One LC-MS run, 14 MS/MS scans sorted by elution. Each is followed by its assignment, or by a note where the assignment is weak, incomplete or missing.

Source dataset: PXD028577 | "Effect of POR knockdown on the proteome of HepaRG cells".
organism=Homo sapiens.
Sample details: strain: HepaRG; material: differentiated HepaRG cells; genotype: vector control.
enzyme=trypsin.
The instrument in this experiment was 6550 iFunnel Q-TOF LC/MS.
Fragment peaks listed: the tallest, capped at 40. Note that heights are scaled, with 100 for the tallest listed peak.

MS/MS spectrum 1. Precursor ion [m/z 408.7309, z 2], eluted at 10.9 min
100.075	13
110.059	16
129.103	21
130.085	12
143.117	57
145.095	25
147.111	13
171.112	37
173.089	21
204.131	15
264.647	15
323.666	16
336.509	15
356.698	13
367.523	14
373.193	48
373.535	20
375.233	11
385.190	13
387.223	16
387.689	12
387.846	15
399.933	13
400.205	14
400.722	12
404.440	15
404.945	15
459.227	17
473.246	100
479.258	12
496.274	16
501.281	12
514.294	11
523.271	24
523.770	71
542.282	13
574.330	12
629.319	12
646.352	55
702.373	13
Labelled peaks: -
Call: unassigned

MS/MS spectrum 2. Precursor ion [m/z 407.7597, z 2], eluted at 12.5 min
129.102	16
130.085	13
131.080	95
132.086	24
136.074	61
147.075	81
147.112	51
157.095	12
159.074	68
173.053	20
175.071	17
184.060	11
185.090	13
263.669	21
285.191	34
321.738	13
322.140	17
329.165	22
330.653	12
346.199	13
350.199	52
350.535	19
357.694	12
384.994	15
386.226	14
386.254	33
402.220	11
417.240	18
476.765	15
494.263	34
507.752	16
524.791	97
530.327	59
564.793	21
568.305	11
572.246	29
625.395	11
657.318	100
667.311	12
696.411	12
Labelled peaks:
129.102: y1-H2O
130.085: y1-NH3
147.112: y1
285.191: b2
417.240: y4
530.327: y5
Call: IK(+43.01)LAQAK
Confidence: about even, 60%
Other possibilities: (+43.01)-IKLAQAK, less likely, 25%; another sequence or form, less likely, 15%
Too few site-determining ions to place the modification firmly.

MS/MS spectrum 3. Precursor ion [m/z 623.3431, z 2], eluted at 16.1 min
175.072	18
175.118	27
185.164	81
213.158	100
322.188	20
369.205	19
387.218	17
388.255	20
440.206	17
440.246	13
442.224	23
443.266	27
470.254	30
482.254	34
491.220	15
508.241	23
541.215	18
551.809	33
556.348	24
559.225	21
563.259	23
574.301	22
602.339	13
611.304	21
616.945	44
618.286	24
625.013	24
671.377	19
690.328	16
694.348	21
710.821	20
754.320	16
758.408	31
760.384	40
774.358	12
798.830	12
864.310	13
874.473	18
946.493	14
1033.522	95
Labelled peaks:
175.072: SS internal
175.118: y1
185.164: a2
213.158: b2
369.205: b4-H2O
387.218: b4
443.266: y3
470.254: b5-H2O
556.348: y4
671.377: y5
690.328: b7
758.408: y6
946.493: y8
1033.522: y9
Call: LVSSTSDLPK(+43.01)R
Confidence: highly likely, 90%

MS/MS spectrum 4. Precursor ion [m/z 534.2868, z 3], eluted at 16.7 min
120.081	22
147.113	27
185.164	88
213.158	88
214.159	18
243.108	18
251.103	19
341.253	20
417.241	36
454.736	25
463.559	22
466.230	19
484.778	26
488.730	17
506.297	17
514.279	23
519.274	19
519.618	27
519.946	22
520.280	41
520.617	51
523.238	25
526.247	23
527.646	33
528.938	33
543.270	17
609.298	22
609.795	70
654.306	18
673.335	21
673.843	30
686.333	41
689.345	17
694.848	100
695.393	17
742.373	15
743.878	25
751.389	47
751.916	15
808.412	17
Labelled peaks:
147.113: y1
185.164: a2
213.158: b2
417.241: y4
454.736: b8++
609.298: y11++
686.333: y12-NH3++
694.848: y12++
742.373: y13-H2O++
751.389: y13++
808.412: y7
Call: VLK(+43.01)SHGQDYLVGNK
Confidence: highly likely, 85%
Other possibilities: another sequence or form, less likely, 15%

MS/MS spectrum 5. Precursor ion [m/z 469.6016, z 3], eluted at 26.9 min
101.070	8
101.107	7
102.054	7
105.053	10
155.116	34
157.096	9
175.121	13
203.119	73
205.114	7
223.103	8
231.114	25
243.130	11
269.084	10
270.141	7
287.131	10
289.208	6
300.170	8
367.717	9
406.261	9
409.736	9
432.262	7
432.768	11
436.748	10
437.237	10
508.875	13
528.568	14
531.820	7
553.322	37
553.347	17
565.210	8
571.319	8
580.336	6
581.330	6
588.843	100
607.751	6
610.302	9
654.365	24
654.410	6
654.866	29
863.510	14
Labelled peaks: -
Call: unassigned

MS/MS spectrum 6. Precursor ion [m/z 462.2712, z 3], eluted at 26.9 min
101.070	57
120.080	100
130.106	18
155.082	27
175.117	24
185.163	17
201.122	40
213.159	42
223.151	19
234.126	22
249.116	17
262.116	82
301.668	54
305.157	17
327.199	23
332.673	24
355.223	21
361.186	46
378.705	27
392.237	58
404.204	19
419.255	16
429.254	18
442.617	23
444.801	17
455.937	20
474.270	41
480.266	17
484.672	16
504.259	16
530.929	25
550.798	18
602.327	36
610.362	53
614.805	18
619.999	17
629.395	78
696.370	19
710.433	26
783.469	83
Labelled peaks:
101.070: imm Q
120.080: imm F
155.082: PG internal
185.163: VI-CO internal
213.159: VI internal
234.126: a2
262.116: b2
327.199: NVI internal
361.186: b3
392.237: y7++
419.255: y3
474.270: b4
602.327: b5
610.362: y11-H2O++
629.395: y5
783.469: y7
Call: FNVIQPGPIKTK(+43.01)
Confidence: more likely than not, 65%
Other possibilities: FNVIQPGPIK(+43.01)TK, less likely, 25%
Too few site-determining ions to place the modification firmly.

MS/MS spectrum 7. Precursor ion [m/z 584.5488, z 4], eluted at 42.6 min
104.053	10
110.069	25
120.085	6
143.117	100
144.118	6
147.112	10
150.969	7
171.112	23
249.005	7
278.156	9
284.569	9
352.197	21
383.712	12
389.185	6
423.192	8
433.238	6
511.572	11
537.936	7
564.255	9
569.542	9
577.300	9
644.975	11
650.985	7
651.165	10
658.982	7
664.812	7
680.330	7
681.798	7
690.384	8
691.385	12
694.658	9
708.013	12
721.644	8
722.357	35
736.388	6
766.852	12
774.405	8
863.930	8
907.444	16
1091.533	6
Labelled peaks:
104.053: imm M
110.069: imm H
143.117: a2
147.112: y1
171.112: b2
278.156: y2
352.197: TLH internal
564.255: y10++
577.300: y5
650.985: y17+++
690.384: y6
722.357: y19+++
766.852: b14++
907.444: y16++
Call: GITLHPELFSIDNGLLTPTMK with a potassium ion in place of a proton (+37.956 Da) (unlocalised)
Confidence: about even, 40%
Other possibilities: another sequence or form, about even, 60%

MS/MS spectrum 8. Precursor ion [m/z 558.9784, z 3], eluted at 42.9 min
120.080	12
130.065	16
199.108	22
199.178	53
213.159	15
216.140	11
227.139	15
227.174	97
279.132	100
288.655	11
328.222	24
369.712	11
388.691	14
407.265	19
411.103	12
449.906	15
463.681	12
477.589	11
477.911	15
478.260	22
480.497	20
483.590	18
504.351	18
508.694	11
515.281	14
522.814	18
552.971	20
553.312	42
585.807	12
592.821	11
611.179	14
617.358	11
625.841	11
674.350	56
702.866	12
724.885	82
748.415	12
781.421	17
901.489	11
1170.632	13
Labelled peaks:
120.080: imm F
199.108: TP internal
199.178: a2
227.174: b2
279.132: y2
328.222: b3
407.265: b4-H2O
449.906: y11+++
483.590: y12+++
552.971: p-H2O+++
553.312: p-NH3+++
625.841: y10++
674.350: y11++
724.885: y12++
748.415: y6
781.421: y13++
Call: LLTPAFHFDILKPY
Confidence: highly likely, 90%

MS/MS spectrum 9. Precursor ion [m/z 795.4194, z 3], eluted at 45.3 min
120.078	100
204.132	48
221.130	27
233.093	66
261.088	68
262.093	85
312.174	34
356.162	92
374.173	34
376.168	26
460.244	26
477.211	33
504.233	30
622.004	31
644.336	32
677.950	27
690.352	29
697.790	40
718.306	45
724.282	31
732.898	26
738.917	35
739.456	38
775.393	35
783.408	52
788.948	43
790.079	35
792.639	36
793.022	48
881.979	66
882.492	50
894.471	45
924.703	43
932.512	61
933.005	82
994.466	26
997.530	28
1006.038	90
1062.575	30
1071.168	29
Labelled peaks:
120.078: imm F
233.093: a2
261.088: b2
356.162: b3-H2O
374.173: b3
788.948: y15++
881.979: y17++
932.512: y18++
933.005: y18++ isotope
997.530: y19-NH3++
1006.038: y19++
1062.575: y20++
Call: EMLFTGEPISAQEALLHGLLSK
Confidence: about even, 60%
Other possibilities: another sequence or form, about even, 40%

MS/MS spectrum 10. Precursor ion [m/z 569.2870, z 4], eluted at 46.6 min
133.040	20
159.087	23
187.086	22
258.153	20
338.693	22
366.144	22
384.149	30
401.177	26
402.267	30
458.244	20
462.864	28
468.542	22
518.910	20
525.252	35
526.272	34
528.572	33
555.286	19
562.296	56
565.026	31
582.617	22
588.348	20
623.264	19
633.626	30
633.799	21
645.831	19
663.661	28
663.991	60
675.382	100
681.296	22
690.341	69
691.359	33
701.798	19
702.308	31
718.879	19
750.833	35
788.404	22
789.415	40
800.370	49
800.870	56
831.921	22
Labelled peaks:
133.040: imm C(cam)
159.087: imm W
258.153: a2
401.177: b3
402.267: y4
562.296: y5
565.026: p-NH3++++
633.799: y11++
675.382: y6
681.296: b6-H2O
690.341: y12++
788.404: y14++
831.921: y15++
Call: WVDPNSPVLLEDPVLC(+57.02)ALAK plus a potassium ion in place of a proton (+37.956 Da), site not determined
Confidence: about even, 40%
Other possibilities: another sequence or form, about even, 60%

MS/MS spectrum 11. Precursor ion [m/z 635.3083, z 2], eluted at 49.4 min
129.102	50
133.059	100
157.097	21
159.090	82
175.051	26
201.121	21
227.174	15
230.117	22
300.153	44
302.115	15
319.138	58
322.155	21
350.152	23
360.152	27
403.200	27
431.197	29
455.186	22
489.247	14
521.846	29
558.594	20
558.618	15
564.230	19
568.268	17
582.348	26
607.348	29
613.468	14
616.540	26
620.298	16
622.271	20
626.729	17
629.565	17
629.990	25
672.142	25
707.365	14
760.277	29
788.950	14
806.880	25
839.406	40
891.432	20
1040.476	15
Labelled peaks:
133.059: y1
159.090: imm W
300.153: b3
302.115: y2-NH3
319.138: y2
403.200: a4
431.197: b4
489.247: LMPF internal
839.406: y6
Call: ADLMPFLYWN
Confidence: about even, 45%
Other possibilities: another sequence or form, about even, 55%

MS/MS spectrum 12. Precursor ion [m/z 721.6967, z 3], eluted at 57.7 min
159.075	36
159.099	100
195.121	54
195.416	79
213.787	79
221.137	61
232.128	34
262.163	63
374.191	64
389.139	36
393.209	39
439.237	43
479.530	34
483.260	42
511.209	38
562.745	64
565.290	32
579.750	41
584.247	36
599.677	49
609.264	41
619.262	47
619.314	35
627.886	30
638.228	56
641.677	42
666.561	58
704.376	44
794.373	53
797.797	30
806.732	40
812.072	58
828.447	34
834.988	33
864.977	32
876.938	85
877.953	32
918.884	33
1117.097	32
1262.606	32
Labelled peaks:
483.260: b4
584.247: y4
794.373: y6
1262.606: y12-H2O
Call: C(+39.99)LLLVDSVASLGGTPLYMDR
Confidence: less likely, 35%
Other possibilities: another sequence or form, more likely than not, 65%

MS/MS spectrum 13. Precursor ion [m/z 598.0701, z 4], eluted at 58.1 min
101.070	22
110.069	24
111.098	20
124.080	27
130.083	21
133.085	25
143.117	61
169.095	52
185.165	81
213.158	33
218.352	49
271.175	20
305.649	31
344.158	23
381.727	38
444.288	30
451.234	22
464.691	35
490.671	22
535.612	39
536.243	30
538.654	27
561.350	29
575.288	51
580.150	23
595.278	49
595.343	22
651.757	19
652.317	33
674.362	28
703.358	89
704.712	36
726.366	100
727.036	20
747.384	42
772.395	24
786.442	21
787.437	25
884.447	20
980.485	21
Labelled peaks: -
Call: unknown

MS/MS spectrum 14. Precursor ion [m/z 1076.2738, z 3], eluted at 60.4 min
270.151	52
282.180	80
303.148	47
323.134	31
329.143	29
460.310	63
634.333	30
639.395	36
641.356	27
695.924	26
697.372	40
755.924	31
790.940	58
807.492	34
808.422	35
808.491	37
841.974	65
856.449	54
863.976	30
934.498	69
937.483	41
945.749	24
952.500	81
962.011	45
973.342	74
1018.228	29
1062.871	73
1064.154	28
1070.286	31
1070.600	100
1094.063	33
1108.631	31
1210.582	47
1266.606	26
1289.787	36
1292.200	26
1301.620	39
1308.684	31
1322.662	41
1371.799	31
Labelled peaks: -
Call: unidentified